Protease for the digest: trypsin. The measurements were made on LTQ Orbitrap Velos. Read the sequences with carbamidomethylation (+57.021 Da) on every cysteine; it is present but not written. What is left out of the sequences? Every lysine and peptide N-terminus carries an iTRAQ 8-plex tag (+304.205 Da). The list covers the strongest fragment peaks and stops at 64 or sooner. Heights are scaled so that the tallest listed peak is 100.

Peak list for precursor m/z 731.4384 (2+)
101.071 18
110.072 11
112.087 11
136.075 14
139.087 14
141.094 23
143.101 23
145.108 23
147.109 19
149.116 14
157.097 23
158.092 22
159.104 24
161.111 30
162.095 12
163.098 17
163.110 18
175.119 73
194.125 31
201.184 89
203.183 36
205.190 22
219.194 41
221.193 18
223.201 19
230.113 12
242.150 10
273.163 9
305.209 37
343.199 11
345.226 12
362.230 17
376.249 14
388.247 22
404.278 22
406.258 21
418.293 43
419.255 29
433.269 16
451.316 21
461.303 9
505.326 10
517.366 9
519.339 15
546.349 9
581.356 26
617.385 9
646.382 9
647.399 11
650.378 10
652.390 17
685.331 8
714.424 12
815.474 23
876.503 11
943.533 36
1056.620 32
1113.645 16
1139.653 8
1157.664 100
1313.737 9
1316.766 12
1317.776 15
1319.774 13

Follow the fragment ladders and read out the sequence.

The precursor ion at m/z 731.4384 carries charge 2+, so its neutral mass is 1460.862 Da.

Starting from water plus a proton (19.018), the y series reads from the C-terminus:
y1 175.119: +156.101 = R
y3 345.226: +170.107 = possibly A + V, or G + L/I
y? 714.424: +369.198 = an open gap
y? 815.474: +101.050 = T
y? 943.533: +128.059 = Q
y? 1056.620: +113.087 = L/I
Final y -> MH+: 405.25 = T with the terminal +304.21

b series | from N-terminus | start H+ (1.007):
b1 406.258: +405.251 = T with the terminal +304.21
b2 519.339: +113.081 = L/I
b3 647.399: +128.060 = Q
b5 876.503: +229.104 = possibly Q + T

Joining the ladders at b 876.503 and y 714.424: 128.05 = Q
Joining the ladders at b 876.503 and y 345.226: 241.15 = possibly L/I + Q

From these steps alone: TLQTQ{241.15}{170.107}R. L stands for leucine or isoleucine, which have the same mass.

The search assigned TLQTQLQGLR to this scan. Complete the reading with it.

Gap 241.15 -> LQ (241.143)
Gap 170.107 -> GL (170.106)
The peptide's calculated mass is 1460.862 Da.

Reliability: confident
Assigned peaks: 101.071 -> immonium Q; 112.087 -> immonium R-NH3; 158.092 -> y1-NH3; 175.119 -> y1; 343.199 -> internal-LQT; 345.226 -> y3; 406.258 -> b1; 519.339 -> b2; 647.399 -> b3; 714.424 -> y6; 815.474 -> y7; 876.503 -> b5; 943.533 -> y8; 1056.620 -> y9; 1157.664 -> b8-NH3